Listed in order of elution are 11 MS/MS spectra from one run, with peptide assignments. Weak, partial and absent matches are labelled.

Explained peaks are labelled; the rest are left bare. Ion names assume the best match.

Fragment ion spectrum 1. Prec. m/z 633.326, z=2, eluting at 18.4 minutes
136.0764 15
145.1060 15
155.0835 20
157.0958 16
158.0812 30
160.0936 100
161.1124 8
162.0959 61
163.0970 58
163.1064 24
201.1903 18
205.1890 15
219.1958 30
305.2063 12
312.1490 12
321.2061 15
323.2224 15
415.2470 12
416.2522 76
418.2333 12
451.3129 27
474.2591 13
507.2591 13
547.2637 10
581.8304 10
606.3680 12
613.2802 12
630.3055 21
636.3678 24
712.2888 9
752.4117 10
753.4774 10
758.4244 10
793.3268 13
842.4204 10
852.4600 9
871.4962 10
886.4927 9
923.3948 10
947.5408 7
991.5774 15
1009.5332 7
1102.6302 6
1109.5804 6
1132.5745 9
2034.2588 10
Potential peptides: no peptide assigned

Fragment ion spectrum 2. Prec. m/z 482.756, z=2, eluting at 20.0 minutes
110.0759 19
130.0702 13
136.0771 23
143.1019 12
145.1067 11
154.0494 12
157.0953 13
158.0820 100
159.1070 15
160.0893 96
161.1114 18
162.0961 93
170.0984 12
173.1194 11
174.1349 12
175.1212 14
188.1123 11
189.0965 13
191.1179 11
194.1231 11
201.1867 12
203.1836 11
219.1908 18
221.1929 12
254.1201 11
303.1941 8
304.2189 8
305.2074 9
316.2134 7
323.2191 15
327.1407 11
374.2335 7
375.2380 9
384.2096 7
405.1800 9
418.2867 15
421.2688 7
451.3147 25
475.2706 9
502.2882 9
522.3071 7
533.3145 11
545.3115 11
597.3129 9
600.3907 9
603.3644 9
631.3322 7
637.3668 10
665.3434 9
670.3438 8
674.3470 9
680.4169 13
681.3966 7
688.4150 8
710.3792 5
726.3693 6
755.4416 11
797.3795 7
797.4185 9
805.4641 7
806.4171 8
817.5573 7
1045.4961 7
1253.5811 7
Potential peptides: unassigned

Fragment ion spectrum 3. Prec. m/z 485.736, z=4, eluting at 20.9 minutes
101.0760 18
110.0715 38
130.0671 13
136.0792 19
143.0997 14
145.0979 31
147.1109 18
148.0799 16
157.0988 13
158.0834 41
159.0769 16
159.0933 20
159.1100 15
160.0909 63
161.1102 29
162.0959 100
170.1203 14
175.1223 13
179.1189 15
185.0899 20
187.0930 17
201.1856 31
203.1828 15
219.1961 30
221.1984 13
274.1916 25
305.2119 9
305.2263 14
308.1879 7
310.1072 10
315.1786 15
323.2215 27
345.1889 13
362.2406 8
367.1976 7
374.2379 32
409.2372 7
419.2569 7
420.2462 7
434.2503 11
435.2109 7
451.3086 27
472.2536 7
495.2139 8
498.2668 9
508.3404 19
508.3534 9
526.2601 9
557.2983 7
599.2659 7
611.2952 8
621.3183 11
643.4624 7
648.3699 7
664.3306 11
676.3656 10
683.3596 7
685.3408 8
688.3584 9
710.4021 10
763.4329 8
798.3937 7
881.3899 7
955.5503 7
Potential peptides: no peptide assigned

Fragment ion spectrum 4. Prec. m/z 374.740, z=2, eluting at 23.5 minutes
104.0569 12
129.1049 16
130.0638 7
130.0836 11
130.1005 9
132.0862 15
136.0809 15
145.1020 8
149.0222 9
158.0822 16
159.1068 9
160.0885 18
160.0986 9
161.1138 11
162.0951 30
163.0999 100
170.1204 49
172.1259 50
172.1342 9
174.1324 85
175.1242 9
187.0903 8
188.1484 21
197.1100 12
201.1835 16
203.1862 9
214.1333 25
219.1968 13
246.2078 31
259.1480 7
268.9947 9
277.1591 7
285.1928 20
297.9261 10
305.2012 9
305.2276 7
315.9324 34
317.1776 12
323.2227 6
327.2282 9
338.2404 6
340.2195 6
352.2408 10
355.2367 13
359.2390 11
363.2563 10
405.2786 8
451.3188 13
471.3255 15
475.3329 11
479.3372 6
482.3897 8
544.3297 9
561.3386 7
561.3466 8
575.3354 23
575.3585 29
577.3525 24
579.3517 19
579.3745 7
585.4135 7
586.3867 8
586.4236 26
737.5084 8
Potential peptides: unknown

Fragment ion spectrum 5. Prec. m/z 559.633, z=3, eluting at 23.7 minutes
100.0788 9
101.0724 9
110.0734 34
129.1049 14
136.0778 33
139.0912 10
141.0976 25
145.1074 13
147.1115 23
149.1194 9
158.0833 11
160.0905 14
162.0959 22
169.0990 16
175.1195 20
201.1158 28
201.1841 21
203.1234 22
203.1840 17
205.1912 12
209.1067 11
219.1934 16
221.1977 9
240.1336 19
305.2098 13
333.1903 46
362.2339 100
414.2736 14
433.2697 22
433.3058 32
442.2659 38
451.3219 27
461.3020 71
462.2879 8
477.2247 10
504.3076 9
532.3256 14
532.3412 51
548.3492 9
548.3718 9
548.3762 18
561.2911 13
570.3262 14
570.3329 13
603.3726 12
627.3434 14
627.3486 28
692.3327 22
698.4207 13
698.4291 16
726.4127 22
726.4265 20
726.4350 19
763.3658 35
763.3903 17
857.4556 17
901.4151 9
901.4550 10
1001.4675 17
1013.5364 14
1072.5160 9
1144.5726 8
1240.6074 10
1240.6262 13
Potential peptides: no confident match
A peptide near this m/z would explain some peaks: [iTRAQ8plex]-GVAASTSDPAATHAMLDSAR/4 at m/z 559.04, with y1+ 175.12, y3+ 333.19, b2+ 461.30, b3+ 532.34, b4+ 603.37, y10+ 1072.52, y12+ 1240.61

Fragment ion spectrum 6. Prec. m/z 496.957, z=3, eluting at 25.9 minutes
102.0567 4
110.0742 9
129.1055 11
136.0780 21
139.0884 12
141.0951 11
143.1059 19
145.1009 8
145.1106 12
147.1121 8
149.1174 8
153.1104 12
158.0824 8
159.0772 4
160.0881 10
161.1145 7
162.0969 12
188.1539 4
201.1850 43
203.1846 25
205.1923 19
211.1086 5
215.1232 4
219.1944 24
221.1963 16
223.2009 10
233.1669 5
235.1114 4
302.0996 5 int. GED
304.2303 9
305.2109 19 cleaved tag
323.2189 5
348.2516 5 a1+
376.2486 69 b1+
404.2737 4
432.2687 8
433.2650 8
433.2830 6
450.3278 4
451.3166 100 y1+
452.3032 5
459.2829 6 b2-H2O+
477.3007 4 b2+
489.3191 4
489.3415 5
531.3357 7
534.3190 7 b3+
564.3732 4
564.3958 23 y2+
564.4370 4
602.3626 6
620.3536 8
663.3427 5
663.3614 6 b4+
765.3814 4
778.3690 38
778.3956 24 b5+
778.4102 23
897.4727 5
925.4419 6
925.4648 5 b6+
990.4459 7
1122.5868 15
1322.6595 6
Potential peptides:
1) [iTRAQ8plex]-ATGEDFLK[iTRAQ8plex] | 85%

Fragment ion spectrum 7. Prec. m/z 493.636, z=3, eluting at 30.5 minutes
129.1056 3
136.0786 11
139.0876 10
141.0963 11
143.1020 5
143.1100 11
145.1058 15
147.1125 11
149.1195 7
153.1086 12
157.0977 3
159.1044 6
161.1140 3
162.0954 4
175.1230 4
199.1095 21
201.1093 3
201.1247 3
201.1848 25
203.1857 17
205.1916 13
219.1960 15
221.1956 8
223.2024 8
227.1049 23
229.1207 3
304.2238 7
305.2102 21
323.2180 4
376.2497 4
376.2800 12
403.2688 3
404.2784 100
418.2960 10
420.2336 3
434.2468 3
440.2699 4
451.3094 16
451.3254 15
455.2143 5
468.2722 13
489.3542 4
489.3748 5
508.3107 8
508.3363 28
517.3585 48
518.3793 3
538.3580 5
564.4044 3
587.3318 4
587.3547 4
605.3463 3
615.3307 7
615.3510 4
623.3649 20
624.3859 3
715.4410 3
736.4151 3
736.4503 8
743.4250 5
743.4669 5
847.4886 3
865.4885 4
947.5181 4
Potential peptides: no confident match

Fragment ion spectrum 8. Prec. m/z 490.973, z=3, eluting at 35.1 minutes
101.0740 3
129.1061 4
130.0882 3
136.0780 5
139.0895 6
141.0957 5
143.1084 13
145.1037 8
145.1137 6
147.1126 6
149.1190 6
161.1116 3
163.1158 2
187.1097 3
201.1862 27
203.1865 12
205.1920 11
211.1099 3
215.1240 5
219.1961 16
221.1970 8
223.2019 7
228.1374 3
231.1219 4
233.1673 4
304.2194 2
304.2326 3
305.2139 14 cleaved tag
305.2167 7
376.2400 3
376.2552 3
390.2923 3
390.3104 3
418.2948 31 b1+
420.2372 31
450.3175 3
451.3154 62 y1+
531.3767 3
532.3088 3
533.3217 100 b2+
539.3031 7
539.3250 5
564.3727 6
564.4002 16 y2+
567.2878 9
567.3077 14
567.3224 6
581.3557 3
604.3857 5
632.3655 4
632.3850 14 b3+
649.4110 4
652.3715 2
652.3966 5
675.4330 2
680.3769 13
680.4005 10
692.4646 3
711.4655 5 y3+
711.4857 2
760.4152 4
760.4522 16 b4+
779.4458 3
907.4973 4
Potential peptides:
1) [iTRAQ8plex]-LDVQFIK[iTRAQ8plex] | 90%

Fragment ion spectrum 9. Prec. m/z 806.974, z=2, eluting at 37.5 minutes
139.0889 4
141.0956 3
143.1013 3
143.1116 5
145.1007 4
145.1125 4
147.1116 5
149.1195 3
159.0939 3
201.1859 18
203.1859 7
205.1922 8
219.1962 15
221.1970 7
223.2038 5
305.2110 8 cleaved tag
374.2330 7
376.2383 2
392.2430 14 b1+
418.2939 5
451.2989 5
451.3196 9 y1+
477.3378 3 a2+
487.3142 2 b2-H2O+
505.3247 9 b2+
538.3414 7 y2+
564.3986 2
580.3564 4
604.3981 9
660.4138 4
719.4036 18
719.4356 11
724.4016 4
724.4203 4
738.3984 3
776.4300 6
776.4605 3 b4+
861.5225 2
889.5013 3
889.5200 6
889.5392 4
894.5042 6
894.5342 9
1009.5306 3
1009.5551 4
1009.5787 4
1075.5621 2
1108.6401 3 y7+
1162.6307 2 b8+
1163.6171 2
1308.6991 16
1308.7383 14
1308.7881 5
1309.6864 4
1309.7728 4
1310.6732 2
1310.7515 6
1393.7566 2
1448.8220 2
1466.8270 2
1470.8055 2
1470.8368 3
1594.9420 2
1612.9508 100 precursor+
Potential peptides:
1) [iTRAQ8plex]-SLDREVASK[iTRAQ8plex] | 70%

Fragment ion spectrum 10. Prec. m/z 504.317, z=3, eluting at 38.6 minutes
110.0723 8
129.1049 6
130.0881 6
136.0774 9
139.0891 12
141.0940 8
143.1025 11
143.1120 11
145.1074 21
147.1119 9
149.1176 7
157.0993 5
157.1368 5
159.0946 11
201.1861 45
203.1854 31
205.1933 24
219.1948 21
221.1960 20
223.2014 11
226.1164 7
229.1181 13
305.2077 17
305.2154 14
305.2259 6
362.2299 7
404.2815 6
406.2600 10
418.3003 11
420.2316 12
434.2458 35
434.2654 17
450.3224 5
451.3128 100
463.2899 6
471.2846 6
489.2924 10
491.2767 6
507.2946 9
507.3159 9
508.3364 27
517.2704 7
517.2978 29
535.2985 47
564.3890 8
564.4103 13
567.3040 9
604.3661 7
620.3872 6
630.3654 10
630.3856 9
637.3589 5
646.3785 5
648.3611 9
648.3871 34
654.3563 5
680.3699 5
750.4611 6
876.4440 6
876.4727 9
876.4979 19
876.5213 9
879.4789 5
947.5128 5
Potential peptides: no peptide assigned

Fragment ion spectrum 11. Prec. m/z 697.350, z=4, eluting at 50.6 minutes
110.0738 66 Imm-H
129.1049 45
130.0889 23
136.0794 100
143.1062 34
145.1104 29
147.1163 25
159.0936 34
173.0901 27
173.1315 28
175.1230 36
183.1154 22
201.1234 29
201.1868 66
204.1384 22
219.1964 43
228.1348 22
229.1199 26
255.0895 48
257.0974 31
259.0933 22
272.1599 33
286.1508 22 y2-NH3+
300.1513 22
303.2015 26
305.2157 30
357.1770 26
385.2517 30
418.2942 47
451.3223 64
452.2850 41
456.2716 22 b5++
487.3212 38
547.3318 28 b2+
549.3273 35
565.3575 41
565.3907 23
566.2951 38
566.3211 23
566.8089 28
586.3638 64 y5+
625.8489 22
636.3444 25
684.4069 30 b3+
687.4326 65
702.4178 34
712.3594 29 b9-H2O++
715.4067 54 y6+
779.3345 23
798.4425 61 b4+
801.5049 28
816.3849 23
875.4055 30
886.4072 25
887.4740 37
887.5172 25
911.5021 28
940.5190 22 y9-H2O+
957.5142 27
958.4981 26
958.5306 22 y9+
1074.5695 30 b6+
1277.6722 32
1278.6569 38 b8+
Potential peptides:
1) [iTRAQ8plex]-ELHNIYGFYQQMATAEGLIQR | 85%

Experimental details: Material from Felis catus was analysed. Conditions of this sample: time: 7 days post-infection. Digestion was done with trypsin. Recorded on TripleTOF 5600.